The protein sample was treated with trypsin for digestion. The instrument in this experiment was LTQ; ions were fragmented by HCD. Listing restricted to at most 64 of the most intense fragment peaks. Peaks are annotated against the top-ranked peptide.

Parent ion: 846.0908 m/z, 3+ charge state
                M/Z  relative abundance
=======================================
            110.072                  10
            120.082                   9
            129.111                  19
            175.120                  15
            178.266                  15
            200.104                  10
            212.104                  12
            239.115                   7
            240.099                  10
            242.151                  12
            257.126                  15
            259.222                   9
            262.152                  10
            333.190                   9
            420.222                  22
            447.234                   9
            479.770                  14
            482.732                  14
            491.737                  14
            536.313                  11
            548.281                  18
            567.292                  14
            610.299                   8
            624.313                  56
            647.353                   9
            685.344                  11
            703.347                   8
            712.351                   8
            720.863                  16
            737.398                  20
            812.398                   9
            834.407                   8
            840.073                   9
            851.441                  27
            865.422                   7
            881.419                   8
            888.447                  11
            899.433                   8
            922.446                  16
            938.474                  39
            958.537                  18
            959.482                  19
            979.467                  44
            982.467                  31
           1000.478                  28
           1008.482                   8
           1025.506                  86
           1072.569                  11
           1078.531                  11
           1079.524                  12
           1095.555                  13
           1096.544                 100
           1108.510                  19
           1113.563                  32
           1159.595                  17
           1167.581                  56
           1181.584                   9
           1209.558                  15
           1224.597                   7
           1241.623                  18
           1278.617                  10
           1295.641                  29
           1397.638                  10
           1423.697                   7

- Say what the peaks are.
  120.082 = imm(F) | 175.120 = y1 | 200.104 = internal QA | 212.104 = b2 | 242.151 = internal LQ | 257.126 = internal QQ | 262.152 = y2 | 333.190 = y3 | 420.222 = y4 | 567.292 = y5 | 610.299 = b6 | 624.313 = y6 | 703.347 = y14-H2O++ | 712.351 = y14++ | 737.398 = y7 | 812.398 = b8 | 834.407 = y8-NH3 | 851.441 = y8 | 881.419 = b9-H2O | 899.433 = b9 | 938.474 = y9 | 982.467 = b10-H2O | 1000.478 = b10 | 1008.482 = y10-NH3 | 1025.506 = y10 | 1078.531 = y11-H2O | 1079.524 = y11-NH3 | 1095.555 = b11-H2O | 1096.544 = y11 | 1113.563 = b11 | 1167.581 = y12 | 1224.597 = b12-NH3 | 1241.623 = b12 | 1278.617 = y13-NH3 | 1295.641 = y13 | 1423.697 = y14

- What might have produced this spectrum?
  NPGPPFTTSTLQQAASSNLGFSASR
Posterior probability: 98%